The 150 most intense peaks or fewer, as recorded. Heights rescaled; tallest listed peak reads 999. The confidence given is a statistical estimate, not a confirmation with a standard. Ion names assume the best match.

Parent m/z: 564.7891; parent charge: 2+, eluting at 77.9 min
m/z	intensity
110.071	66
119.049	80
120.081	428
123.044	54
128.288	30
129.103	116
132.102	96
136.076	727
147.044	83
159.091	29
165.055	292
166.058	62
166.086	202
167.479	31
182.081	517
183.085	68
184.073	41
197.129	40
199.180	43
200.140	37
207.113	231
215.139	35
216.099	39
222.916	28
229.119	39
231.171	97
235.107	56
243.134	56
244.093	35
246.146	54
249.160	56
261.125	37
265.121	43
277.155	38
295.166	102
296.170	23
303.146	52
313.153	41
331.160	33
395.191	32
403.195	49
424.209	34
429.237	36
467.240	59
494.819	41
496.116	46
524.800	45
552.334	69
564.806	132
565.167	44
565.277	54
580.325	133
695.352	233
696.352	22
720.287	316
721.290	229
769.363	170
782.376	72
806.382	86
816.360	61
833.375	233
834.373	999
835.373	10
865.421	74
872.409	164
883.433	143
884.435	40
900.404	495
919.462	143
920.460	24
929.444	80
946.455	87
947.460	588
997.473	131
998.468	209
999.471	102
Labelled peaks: 132.10 (y(1)); 246.15 (y(2)); 467.24 (b(3)); 580.33 (b(4)); 695.35 (b(5)); 782.38 (b(6)); 883.43 (b(7)); 997.47 (b(8)); 229.12 (y(2)-NH3); 303.15 (b(2)-NH3); 865.42 (b(7)-H2O); 552.33 (a(4)); 120.08 (imm(F)); 136.08 (imm(Y)); 696.35 (b(5) 13C); 884.44 (b(7) 13C)
Possible peptides:
1. RYFIDSTNL 99%
Precursor error: +2.2 ppm
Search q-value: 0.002
From protein: Zinc finger protein 593 (ZNF593, O00488)
Precursor neutral mass: 1127.564 Da
Order taken from the database: R1-F3

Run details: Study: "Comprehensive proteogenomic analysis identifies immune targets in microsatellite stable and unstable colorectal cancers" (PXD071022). The sample derives from Homo sapiens. Which protease was used? None; the peptides were measured undigested. The instrument in this experiment was Orbitrap Ascend.